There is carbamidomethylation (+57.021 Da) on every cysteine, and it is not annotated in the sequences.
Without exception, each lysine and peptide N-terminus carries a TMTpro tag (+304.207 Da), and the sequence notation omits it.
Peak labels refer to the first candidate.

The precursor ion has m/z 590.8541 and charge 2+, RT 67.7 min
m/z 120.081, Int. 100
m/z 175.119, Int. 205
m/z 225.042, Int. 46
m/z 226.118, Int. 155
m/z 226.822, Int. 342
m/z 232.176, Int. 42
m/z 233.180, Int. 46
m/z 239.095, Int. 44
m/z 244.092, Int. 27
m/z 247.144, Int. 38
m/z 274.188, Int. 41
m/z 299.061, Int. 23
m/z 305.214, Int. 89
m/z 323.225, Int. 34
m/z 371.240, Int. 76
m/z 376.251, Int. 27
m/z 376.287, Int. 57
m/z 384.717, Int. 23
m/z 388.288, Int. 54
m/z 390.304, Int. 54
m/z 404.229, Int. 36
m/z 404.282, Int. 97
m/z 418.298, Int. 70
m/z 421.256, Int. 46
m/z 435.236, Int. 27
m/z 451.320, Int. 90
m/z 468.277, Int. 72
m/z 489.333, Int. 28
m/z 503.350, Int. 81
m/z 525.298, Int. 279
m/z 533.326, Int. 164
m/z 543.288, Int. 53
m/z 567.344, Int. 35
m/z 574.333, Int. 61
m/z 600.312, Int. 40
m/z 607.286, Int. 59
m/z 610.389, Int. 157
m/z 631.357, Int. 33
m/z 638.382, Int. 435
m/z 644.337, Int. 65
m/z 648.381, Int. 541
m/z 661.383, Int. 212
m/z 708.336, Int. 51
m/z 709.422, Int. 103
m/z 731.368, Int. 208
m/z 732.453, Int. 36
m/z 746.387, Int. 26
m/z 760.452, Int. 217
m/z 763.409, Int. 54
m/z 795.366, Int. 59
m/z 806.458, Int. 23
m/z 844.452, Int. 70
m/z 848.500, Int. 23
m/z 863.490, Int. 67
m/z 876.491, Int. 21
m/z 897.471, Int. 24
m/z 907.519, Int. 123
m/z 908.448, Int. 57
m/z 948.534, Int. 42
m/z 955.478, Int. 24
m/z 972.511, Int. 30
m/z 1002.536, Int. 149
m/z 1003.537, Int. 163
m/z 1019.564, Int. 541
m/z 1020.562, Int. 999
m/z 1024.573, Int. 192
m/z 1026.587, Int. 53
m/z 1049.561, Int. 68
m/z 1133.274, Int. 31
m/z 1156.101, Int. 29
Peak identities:
- 175.119: y1
- 274.188: y2
- 421.256: y3
- 648.381: y5
- 763.409: y6
- 418.298: b1
- 533.326: b2
- 661.383: b3
- 760.452: b4
- 907.519: b5
- 404.229: y3-NH3
- 631.357: y5-NH3
- 746.387: y6-NH3
- 390.304: a1
- 732.453: a4
- 120.081: imm F
- 305.214: intact tag
Likeliest peptide: LDQVFVR, very high, 99%
Molecular formula: C48[13C]7H90N12[15N]2O14; Calculated monoisotopic mass: 1179.6936 Da; Precursor mass error: -0.0 ppm; Bond coverage: 6 of 6; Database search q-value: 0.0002

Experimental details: Protease for the digest: trypsin. For these measurements the instrument was Orbitrap Fusion Lumos.